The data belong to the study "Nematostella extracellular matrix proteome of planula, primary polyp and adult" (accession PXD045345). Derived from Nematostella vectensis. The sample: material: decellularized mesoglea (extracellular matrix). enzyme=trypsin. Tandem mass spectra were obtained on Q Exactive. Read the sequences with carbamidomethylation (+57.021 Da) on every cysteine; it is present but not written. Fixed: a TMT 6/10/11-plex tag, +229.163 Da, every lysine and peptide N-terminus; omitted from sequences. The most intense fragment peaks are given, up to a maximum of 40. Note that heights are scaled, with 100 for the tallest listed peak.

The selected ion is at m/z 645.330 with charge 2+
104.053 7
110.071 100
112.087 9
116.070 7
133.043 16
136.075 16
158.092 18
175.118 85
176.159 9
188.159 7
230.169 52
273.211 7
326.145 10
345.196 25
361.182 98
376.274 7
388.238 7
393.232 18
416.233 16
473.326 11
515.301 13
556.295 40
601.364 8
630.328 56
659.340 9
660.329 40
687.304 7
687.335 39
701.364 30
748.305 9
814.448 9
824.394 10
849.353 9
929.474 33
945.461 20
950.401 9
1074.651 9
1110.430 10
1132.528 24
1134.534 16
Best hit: DAVDALDGER, near certain, 99%
PTMs: only the fixed ones | Calculated monoisotopic mass: 1288.6462 Da | Intensity explained: 55% | Cleavages seen: 8 of 9 | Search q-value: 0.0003 | Protein's organism: Nematostella vectensis | Measured neutral mass: 1288.645 Da | Residues the ladder does not order: G8-E9
Ions assigned: y3 (361.182); y1 (175.118); b4 (630.328); tag ion (230.169); y6 (660.329); b7 (929.474); b5 (701.364); b1 (345.196); y9 (945.461); y1-NH3 (158.092); b2 (416.233); b3 (515.301); immonium R-NH3 (112.087); b6 (814.448); a2 (388.238)